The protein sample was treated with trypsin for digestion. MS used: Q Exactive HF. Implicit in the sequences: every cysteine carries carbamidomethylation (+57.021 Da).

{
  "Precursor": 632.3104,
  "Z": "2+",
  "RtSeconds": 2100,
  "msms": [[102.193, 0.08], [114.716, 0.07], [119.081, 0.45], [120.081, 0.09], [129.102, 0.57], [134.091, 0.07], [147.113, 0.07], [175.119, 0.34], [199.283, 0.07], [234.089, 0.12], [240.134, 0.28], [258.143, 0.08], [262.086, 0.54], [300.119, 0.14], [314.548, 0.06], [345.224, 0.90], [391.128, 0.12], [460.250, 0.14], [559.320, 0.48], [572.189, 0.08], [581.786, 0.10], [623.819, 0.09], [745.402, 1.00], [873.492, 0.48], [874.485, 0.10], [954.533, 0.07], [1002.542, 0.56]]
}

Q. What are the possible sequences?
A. TCEKWVDGIR
Probability: 99%
Competing matches: none

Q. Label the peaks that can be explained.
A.
745.402 y(6)
345.224 y(3)
1002.542 y(8)
262.086 b(2)
559.320 y(5)
873.492 y(7)
175.119 y(1)
240.134 EK-H2O internal
460.250 y(4)
391.128 b(3)
234.089 a(2)
581.786 y(9)++
258.143 EK internal

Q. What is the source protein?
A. Serine hydrolase BPHL (BPHL, Q86WA6), residues 205 to 214.

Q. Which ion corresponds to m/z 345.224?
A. The ion observed at m/z 345.224 is y(3). It represents the last 3 residues (GIR), charge 1+.

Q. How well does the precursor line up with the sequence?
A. Against the calculated m/z of 632.3112, the error is -1.2 ppm.